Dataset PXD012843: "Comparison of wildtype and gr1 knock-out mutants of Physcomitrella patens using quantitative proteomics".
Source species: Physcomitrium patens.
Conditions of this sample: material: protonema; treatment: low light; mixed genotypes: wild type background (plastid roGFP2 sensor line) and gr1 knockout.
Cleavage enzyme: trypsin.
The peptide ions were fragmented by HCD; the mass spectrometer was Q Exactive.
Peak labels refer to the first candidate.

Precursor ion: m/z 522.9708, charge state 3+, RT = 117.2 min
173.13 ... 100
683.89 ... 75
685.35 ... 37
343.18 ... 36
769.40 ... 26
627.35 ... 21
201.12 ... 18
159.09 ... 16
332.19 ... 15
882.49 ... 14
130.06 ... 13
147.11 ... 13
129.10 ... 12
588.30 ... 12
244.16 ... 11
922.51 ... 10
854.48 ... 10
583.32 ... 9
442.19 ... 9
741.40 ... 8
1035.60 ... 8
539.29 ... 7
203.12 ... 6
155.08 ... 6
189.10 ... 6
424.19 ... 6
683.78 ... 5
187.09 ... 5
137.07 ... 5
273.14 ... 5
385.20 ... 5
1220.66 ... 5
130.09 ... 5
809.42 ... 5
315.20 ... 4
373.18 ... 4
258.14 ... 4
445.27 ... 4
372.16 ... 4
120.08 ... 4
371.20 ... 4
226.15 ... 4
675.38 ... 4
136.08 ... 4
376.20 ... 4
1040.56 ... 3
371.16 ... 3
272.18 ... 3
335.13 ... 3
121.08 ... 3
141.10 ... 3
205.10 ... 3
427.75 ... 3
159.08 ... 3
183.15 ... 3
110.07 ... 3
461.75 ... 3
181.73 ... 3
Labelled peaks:
| m/z | ion |
|---|---|
| 129.10 | y(1)-H2O |
| 130.09 | y(1)-NH3 |
| 147.11 | y(1) |
| 173.13 | a(2) |
| 201.12 | b(2) |
| 258.14 | y(2)-NH3 |
| 332.19 | y(3) |
| 445.27 | y(4) |
| 627.35 | y(13)++ |
| 675.38 | y(14)-NH3++ |
| 683.89 | y(14)++ |
| 1040.56 | y(11) |
Candidate sequences:
#1 SILGRPDGGVGLIGQK (fairly high)
Mass error: +1.0 ppm
Explained intensity: 44%
Cleavages seen: 6 of 15
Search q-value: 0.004
Neutral mass: 1565.891 Da
Probable co-eluting peptide: TDRPLWLPGSEAPK (3+), giving y(2) 244.16, y(3) 315.20, b(3) 373.18, b(5) 583.32, y(6) 588.30, y(7) 685.35, b(6) 769.40